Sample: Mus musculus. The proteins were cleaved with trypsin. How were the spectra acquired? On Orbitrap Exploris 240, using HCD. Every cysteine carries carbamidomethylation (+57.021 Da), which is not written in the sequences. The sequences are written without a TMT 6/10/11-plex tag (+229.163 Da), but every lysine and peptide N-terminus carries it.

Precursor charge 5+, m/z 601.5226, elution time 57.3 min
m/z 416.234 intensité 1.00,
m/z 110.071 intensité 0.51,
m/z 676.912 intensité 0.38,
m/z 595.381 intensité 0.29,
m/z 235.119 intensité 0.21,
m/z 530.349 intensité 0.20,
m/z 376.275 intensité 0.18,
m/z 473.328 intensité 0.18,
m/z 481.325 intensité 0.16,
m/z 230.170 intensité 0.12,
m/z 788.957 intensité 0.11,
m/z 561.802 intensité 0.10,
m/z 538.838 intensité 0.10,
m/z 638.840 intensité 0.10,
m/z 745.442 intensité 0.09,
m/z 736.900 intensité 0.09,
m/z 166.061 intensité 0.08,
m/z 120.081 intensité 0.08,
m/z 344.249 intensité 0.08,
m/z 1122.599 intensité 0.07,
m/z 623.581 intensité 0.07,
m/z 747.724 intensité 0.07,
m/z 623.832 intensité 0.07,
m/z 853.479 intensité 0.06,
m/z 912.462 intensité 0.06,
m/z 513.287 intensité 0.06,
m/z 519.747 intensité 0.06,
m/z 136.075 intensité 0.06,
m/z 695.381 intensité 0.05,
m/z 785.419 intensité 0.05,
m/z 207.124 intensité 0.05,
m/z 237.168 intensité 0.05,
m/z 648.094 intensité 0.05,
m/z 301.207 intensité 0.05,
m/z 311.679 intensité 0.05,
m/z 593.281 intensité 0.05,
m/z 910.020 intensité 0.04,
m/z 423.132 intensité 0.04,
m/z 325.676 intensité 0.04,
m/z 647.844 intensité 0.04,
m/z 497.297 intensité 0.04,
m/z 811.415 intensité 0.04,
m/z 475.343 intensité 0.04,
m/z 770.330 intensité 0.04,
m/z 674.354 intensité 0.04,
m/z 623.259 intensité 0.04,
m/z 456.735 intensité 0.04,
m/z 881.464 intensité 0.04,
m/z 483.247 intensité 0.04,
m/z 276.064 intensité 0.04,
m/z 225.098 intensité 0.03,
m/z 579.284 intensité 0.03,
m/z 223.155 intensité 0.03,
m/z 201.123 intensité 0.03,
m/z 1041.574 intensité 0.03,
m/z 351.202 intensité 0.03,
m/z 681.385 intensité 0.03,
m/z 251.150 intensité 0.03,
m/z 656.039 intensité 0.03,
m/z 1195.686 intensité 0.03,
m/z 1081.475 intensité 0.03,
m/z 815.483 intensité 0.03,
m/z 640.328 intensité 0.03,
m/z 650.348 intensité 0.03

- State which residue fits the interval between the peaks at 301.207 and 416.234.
  The distance between the peaks is 115.027, which fits the residue mass of aspartate (D), 115.027.

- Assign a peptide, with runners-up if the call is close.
  ADPHLCDFLESHYLDKEVK
Confidence in the match: 99%

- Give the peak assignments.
  imm. H at 110.07; imm. F at 120.08; imm. Y at 136.08; internal PH-CO at 207.12; internal HL-CO at 223.16; internal SH at 225.10; intact tag at 230.17; internal PH at 235.12; internal HL at 251.15; internal CD at 276.06; b1+ at 301.21; b4++ at 325.68; y1+ at 376.28; b2+ at 416.23; internal CDF at 423.13; y2+ at 475.34; y4++ at 481.33; y8+++ at 497.30; b3+ at 513.29; b7++ at 519.75; y5++ at 538.84; b8++ at 593.28; y6++ at 595.38; internal PHLCD at 623.26; b4+ at 650.35; y12+++ at 656.04; y7++ at 676.91; y8++ at 745.44; y14+++ at 747.72; internal PHLCDF at 770.33; y15+++ at 785.42; y9++ at 788.96; y10++ at 853.48; y11++ at 910.02
Likely co-fragmented peptide: SLEDHTPLPGITVGDIGPK [z=4] - y2+ at 473.33; y3+ at 530.35; b4+ at 674.35; b5+ at 811.42; y6+ at 815.48; b6+ at 912.46; b8+ at 1122.60